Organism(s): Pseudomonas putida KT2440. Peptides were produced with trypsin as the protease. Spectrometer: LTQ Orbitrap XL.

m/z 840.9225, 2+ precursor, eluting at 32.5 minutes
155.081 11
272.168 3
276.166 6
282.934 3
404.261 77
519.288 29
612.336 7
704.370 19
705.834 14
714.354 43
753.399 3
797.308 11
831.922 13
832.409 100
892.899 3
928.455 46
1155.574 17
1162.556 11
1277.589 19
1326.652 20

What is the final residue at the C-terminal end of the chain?
The residue is arginine (R).

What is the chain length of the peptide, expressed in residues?
The peptide is 16 residues long.

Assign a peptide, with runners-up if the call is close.
1. GPVTGNNISHANN[+0.9840]KTR	98%

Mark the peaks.
155.08 b(2); 276.17 y(2); 404.26 y(3); 519.29 y(4); 704.37 y(6); 705.83 y(13)-NH3^2+; 714.35 y(13)^2+; 831.92 precursor-H2O^2+; 832.41 precursor-NH3^2+; 928.46 y(8); 1162.56 b(12); 1277.59 b(13); 1326.65 y(12)

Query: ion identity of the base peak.
m/z 832.409 = precursor-NH3^2+; the whole peptide after loss of ammonia.